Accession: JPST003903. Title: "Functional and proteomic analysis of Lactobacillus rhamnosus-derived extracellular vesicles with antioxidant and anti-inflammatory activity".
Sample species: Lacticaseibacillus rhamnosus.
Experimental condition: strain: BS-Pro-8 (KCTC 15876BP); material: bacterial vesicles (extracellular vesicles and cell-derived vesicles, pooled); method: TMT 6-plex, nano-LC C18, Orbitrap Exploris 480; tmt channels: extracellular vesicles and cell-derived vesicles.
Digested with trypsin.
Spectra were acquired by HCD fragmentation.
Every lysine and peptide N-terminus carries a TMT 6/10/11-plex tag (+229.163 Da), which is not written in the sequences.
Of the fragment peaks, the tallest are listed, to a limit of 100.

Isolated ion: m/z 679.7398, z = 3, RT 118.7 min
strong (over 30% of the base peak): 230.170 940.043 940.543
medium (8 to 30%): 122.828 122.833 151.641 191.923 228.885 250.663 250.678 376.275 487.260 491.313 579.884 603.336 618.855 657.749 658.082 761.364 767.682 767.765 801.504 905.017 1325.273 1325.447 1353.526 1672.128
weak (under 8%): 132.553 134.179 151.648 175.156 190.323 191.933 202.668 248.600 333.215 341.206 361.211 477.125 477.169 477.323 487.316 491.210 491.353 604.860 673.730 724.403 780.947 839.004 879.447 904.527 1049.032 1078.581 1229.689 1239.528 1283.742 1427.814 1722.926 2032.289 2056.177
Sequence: MIEFEKPNITK
Match confidence: 99%
Next best: -
Modified residues: only the fixed ones | Chemical formula: C85[13C]12H160N17[15N]3O24S | Calculated monoisotopic mass: 2036.1949 Da | Precursor error: +1.3 ppm | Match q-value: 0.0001 | Stretches of unproven order: I2-E3, F4-E5, P7-N8
Peak assignments: 230.17 (intact tag), 333.22 (a1+), 361.21 (b1+), 376.28 (y1+), 477.32 (y2+), 579.88 (y6++), 603.34 (b3+), 618.86 (b6++), 673.73 (precursor-H2O+++), 724.40 (b8++), 780.95 (b9++), 801.50 (y5+), 839.00 (y10++), 879.45 (b5+)